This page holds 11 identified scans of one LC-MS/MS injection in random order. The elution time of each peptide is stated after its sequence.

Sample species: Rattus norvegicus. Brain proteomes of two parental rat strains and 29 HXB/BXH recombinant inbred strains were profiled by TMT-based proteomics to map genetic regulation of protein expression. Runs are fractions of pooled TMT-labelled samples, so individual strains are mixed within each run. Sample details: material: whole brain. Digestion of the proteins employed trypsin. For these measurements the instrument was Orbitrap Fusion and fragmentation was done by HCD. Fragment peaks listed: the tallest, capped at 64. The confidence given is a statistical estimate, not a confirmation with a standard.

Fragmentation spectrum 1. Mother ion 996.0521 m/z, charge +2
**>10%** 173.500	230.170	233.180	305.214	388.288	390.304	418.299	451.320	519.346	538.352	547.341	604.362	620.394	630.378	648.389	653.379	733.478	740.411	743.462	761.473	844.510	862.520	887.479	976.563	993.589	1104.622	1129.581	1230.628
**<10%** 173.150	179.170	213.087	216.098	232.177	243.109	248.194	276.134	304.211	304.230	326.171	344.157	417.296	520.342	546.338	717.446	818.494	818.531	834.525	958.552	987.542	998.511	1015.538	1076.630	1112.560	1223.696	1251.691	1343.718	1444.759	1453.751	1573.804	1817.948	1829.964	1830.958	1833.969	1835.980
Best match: (+304.21)-LETLTNQFSDSK(+304.21)
Match confidence: 99%
Competing matches: nothing close
Peak assignments:
* 216.10 = int. TN
* 243.11 = int. NQ
* 276.13 = int. QF
* 305.21 = tag ion
* 344.16 = int. TNQ
* 390.30 = a1
* 418.30 = b1
* 451.32 = y1
* 519.35 = a2
* 520.34 = y2-H2O
* 538.35 = y2
* 547.34 = b2
* 620.39 = a3
* 630.38 = b3-H2O
* 648.39 = b3
* 653.38 = y3
* 733.48 = a4
* 740.41 = y4
* 743.46 = b4-H2O
* 761.47 = b4
* 834.53 = a5
* 844.51 = b5-H2O
* 862.52 = b5
* 887.48 = y5
* 958.55 = b6-H2O
* 976.56 = b6
* 987.54 = precursor-NH3^2
* 998.51 = y6-NH3
* 1015.54 = y6
* 1076.63 = a7
* 1104.62 = b7
* 1112.56 = y7-NH3
* 1129.58 = y7
* 1223.70 = a8
* 1230.63 = y8
* 1251.69 = b8
* 1343.72 = y9
* 1444.76 = y10
* 1453.75 = b10
* 1573.80 = y11
RT: 64.8 min

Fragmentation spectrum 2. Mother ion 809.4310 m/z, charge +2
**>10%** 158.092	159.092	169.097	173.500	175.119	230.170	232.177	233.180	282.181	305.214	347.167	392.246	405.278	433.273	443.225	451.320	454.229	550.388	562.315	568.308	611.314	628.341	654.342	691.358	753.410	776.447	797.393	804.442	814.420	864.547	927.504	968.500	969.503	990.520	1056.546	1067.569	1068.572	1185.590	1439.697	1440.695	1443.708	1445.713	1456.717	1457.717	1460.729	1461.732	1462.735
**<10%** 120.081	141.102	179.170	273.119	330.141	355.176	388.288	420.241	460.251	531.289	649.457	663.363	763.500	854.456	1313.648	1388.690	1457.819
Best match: (+304.21)-QEEIWPALGDR
Match confidence: 99%
Competing matches: nothing close
Peak assignments:
* 141.10 = int. PA-CO
* 158.09 = y1-NH3
* 159.09 = W immonium
* 169.10 = int. PA
* 175.12 = y1
* 273.12 = y2-NH3
* 282.18 = int. PAL
* 305.21 = tag ion
* 330.14 = y3-NH3
* 347.17 = y3
* 355.18 = int. WPA
* 405.28 = a1
* 433.27 = b1
* 443.23 = y4-NH3
* 454.23 = int. PALGD
* 460.25 = y4
* 531.29 = y5
* 562.32 = b2
* 611.31 = y6-NH3
* 628.34 = y6
* 663.36 = a3
* 691.36 = b3
* 776.45 = a4
* 797.39 = y7-NH3
* 804.44 = b4
* 814.42 = y7
* 927.50 = y8
* 990.52 = b5
* 1056.55 = y9
* 1185.59 = y10
RT: 55.9 min

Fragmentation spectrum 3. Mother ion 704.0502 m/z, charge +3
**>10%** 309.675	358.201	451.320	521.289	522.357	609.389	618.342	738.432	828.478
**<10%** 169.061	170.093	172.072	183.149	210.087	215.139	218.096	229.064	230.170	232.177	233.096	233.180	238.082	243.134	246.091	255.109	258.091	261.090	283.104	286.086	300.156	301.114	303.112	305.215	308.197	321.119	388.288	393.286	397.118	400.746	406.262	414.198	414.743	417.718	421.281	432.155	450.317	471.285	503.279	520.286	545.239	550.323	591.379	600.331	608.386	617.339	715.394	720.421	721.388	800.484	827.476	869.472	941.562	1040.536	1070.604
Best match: (+304.21)-TDPPIIEGNMESAK(+304.21)
Match confidence: 99%
Competing matches: nothing close
Peak assignments:
* 172.07 = int. GN
* 215.14 = int. IE-CO
* 218.10 = int. NM-CO
* 233.10 = int. ME-CO
* 243.13 = int. IE
* 246.09 = int. NM
* 261.09 = int. ME
* 283.10 = int. EGN-H2O
* 300.16 = int. IEG
* 301.11 = int. EGN
* 303.11 = int. GNM
* 305.22 = tag ion
* 308.20 = int. PPI
* 406.26 = b1
* 414.20 = int. IEGN
* 421.28 = int. PPII
* 432.16 = int. EGNM
* 451.32 = y1
* 503.28 = b2-H2O
* 521.29 = b2
* 522.36 = y2
* 550.32 = int. PPIIE
* 591.38 = y3-H2O
* 600.33 = b3-H2O
* 609.39 = y3
* 618.34 = b3
* 715.39 = b4
* 720.42 = y4-H2O
* 738.43 = y4
* 800.48 = a5
* 828.48 = b5
* 869.47 = y5
* 941.56 = b6
* 1040.54 = y7
* 1070.60 = b7
RT: 49.5 min

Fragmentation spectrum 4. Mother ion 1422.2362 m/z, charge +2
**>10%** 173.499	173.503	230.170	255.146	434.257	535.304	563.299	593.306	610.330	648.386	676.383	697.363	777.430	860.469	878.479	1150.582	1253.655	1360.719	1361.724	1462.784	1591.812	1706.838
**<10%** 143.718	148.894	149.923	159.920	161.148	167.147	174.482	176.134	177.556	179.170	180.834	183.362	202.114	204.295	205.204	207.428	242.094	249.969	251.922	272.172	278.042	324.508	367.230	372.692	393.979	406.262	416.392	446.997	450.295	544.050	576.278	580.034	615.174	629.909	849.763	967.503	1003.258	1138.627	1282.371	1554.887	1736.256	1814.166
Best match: (+304.21)-EEITTFIDETPLPSPTASPGPSPR
Match confidence: 99%
Competing matches: nothing close
Peak assignments:
* 255.15 = y2-NH3
* 272.17 = y2
* 406.26 = a1
* 434.26 = b1
* 535.30 = a2
* 563.30 = b2
* 593.31 = y6-NH3
* 610.33 = y6
* 648.39 = a3
* 676.38 = b3
* 697.36 = y7
* 777.43 = b4
* 860.47 = b5-H2O
* 878.48 = b5
* 1138.63 = b7
* 1150.58 = y12
* 1253.66 = b8
* 1360.72 = y14
RT: 85.1 min

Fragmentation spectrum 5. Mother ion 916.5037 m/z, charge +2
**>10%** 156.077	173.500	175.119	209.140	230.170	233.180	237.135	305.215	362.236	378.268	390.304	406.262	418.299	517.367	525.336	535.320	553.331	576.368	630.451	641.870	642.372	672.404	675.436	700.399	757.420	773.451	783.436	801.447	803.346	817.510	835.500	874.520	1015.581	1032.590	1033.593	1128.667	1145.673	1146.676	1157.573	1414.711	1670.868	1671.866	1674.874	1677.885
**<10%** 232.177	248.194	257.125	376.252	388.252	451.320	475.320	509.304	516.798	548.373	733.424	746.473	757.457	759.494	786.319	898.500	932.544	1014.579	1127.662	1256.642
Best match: (+304.21)-IGTVAAVLPAGGC(+57.02)GER
Match confidence: 99%
Competing matches: nothing close
Peak assignments:
* 175.12 = y1
* 305.22 = tag ion
* 390.30 = a1
* 418.30 = b1
* 475.32 = b2
* 548.37 = a3
* 576.37 = b3
* 675.44 = b4
* 746.47 = b5
* 786.32 = y8-NH3
* 803.35 = y8
* 817.51 = b6
* 1157.57 = y12
* 1256.64 = y13
* 1414.71 = y15
RT: 61.8 min

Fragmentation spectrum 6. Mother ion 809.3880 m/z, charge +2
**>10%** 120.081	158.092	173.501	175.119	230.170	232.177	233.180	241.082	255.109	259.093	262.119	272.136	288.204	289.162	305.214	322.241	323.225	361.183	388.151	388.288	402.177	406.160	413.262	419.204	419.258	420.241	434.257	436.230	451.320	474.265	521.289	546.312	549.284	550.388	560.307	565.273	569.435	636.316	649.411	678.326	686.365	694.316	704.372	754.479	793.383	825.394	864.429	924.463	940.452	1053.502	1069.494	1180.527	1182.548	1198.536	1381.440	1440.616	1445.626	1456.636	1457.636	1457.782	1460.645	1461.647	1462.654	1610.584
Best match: (+304.21)-DEEFVEEFNR
Match confidence: 99%
Competing matches: nothing close
Peak assignments:
* 120.08 = F immonium
* 158.09 = y1-NH3
* 175.12 = y1
* 241.08 = int. EE-H2O
* 259.09 = int. EE
* 262.12 = int. FN
* 272.14 = y2-NH3
* 289.16 = y2
* 305.21 = tag ion
* 388.15 = int. EEF-H2O
* 406.16 = int. EEF
* 419.20 = y3-NH3
* 420.24 = b1
* 436.23 = y3
* 521.29 = a2
* 549.28 = b2
* 565.27 = y4
* 678.33 = b3
* 694.32 = y5
* 793.38 = y6
* 825.39 = b4
* 924.46 = b5
* 940.45 = y7
* 1053.50 = b6
* 1069.49 = y8
* 1180.53 = y9-H2O
* 1182.55 = b7
* 1198.54 = y9
RT: 49.3 min

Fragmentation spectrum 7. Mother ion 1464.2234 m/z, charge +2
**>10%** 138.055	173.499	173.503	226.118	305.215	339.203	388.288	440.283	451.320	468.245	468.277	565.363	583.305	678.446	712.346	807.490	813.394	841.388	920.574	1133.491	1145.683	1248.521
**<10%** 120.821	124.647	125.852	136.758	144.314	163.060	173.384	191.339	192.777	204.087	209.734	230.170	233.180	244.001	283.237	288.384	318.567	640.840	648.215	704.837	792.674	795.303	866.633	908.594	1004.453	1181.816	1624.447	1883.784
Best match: (+304.21)-YDEEYEDVSGSGFPQIEINK(+304.21)
Match confidence: 99%
Competing matches: nothing close
Peak assignments:
* 226.12 = int. PQ
* 305.22 = tag ion
* 339.20 = int. PQI
* 440.28 = a1
* 451.32 = y1
* 468.25 = int. PQIE
* 468.28 = b1
* 565.36 = y2
* 583.31 = b2
* 678.45 = y3
* 712.35 = b3
* 807.49 = y4
* 813.39 = a4
* 841.39 = b4
* 920.57 = y5
* 1004.45 = b5
* 1133.49 = b6
* 1145.68 = y7
* 1248.52 = b7
RT: 75.2 min

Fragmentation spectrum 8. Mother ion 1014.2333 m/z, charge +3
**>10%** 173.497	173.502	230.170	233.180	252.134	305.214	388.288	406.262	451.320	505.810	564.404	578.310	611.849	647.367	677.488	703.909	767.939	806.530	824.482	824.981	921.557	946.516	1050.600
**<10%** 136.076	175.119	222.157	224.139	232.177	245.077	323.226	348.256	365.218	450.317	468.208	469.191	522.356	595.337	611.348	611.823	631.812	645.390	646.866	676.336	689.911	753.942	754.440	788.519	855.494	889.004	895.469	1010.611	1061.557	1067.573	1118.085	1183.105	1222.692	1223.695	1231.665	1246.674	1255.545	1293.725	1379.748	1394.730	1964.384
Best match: (+304.21)-TGDK(+304.21)PDALQLEDVEDELIK(+304.21)
Match confidence: 99%
Competing matches: nothing close
Peak assignments:
* 245.08 = int. ED
* 305.21 = tag ion
* 406.26 = b1
* 451.32 = y1
* 505.81 = b4^2
* 564.40 = y2
* 578.31 = b3
* 611.85 = b6^2
* 645.39 = int. DK(+304.21)P
* 647.37 = b7^2
* 677.49 = y3
* 703.91 = b8^2
* 767.94 = b9^2
* 788.52 = y4-H2O
* 806.53 = y4
* 824.48 = b10^2
* 824.98 = b10^2 13C
* 889.00 = b11^2
* 921.56 = y5
* 946.52 = b12^2
* 1010.61 = b4
* 1050.60 = y6
* 1118.09 = b15^2
* 1222.69 = b6
* 1223.70 = b6 13C
* 1246.67 = y8-H2O
* 1293.73 = b7
RT: 83.9 min

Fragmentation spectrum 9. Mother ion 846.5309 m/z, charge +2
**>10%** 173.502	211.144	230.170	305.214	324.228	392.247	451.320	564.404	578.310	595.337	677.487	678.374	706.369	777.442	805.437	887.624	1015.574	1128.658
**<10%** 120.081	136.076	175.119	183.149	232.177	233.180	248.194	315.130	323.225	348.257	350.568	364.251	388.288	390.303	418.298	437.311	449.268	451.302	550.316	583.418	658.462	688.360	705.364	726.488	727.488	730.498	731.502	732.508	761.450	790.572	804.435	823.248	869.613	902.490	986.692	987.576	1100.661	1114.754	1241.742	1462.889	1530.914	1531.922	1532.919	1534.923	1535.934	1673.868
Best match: (+304.21)-SGEQVPLLLK(+304.21)
Match confidence: 99%
Competing matches: nothing close
Peak assignments:
* 183.15 = int. PL-CO
* 211.14 = int. PL
* 305.21 = tag ion
* 315.13 = int. GEQ
* 324.23 = int. PLL
* 364.25 = a1
* 392.25 = b1
* 437.31 = int. PLLL
* 449.27 = b2
* 451.32 = y1
* 550.32 = a3
* 564.40 = y2
* 578.31 = b3
* 677.49 = y3
* 678.37 = a4
* 688.36 = b4-H2O
* 706.37 = b4
* 777.44 = a5
* 790.57 = y4
* 805.44 = b5
* 887.62 = y5
* 902.49 = b6
* 986.69 = y6
* 987.58 = a7
* 1015.57 = b7
* 1100.66 = a8
* 1114.75 = y7
* 1128.66 = b8
* 1241.74 = b9
RT: 68.2 min

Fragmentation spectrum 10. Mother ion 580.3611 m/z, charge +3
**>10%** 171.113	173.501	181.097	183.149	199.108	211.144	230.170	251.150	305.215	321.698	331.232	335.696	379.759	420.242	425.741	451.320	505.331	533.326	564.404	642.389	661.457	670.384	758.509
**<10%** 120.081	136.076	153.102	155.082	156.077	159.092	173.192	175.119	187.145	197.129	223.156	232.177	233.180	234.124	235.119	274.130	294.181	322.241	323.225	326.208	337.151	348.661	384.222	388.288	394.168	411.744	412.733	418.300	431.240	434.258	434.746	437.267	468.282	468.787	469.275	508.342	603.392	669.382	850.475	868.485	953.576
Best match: (+304.21)-DLHPTLPPLK(+304.21)
Match confidence: 99%
Competing matches: nothing close
Peak assignments:
* 171.11 = int. PT-CO
* 181.10 = int. PT-H2O
* 183.15 = int. LP-CO
* 199.11 = int. PT
* 211.14 = int. LP
* 223.16 = int. LH-CO
* 235.12 = int. HP
* 251.15 = int. LH
* 305.22 = tag ion
* 331.23 = y3^2
* 335.70 = b3^2
* 379.76 = y4^2
* 384.22 = b4^2
* 420.24 = b1
* 425.74 = b5-H2O^2
* 434.75 = b5^2
* 451.32 = y1
* 505.33 = a2
* 533.33 = b2
* 564.40 = y2
* 642.39 = a3
* 661.46 = y3
* 670.38 = b3
* 758.51 = y4
* 850.48 = b5-H2O
* 868.49 = b5
RT: 56.3 min

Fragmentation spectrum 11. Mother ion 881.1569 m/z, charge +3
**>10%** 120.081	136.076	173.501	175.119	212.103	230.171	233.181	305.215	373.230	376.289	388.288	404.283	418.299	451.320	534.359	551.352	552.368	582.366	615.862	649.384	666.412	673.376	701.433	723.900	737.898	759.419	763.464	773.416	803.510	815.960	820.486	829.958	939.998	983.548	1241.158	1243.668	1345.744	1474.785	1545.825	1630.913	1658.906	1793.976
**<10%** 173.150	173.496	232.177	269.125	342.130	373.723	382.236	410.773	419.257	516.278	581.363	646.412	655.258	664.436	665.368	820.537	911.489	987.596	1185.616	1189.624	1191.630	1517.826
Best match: (+304.21)-VFLRPSPEDEAIYGPNTK(+304.21)
Match confidence: 99%
Competing matches: nothing close
Peak assignments:
* 120.08 = F immonium
* 136.08 = Y immonium
* 212.10 = int. PN
* 269.13 = int. GPN
* 305.22 = tag ion
* 342.13 = int. PED
* 373.23 = y4-H2O^2
* 373.72 = y4-NH3^2
* 376.29 = a1
* 382.24 = y4^2
* 404.28 = b1
* 410.77 = b4^2
* 451.32 = y1
* 534.36 = y2-H2O
* 551.35 = b2
* 552.37 = y2
* 615.86 = b8^2
* 649.38 = y3-NH3
* 655.26 = int. PSPEDE
* 664.44 = b3
* 666.41 = y3
* 673.38 = b9^2
* 737.90 = b10^2
* 763.46 = y4
* 773.42 = b11^2
* 803.51 = b4-NH3
* 820.49 = y5
* 820.54 = b4
* 829.96 = b12^2
* 911.49 = b13^2
* 940.00 = b14^2
* 983.55 = y6
* 987.60 = b6-NH3
* 1345.74 = b9
* 1474.79 = b10
* 1517.83 = a11
* 1545.83 = b11
* 1630.91 = a12
* 1658.91 = b12
RT: 59.3 min